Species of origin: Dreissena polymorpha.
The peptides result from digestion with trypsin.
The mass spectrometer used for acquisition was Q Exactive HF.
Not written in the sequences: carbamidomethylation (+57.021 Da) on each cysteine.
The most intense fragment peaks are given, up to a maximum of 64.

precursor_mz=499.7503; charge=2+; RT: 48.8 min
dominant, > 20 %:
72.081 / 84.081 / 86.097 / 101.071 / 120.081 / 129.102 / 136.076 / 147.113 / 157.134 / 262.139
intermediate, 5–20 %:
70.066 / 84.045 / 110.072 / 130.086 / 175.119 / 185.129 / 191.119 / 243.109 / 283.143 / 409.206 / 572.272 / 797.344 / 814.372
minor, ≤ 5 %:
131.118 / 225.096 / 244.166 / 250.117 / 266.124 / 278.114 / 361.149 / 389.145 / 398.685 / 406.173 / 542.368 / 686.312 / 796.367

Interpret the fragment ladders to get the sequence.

A precursor at m/z 499.7503 with charge 2+ means a neutral mass of 997.486 Da.

From the C-terminus, the y series, with water plus one proton (19.018) as its origin:
y1 147.113: +128.095 = K
y2 262.139: +115.026 = D
y3 409.206: +147.067 = F
y4 572.272: +163.066 = Y
y5 686.312: +114.040 = N
y6 814.372: +128.060 = Q
The last y ion falls 184.12 short of MH+, which corresponds to a mass that would fit A + L/I

The steps fix <gap 184.12>QNYFDK, where a mass stands for residues that they leave open.

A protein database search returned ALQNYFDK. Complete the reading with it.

The gap of 184.12 is AL, calculated 184.121.
The whole peptide comes to 997.487 Da, against 997.486 measured.

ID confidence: 99%
Ions assigned: 147.113: y1; 262.139: y2; 409.206: y3; 572.272: y4; 686.312: y5; 814.372: y6; 185.129: b2; 129.102: y1-H2O; 130.086: y1-NH3; 796.367: y6-H2O; 797.344: y6-NH3; 398.685: y6-H2O++; 157.134: a2; 243.109: internal QN; 250.117: internal NY-CO; 278.114: internal NY; 406.173: internal QNY; 84.045: Imm-Q-NH3; 84.081: Imm-K-NH3; 86.097: Imm-L/I; 101.071: Imm-Q; 120.081: Imm-F; 136.076: Imm-Y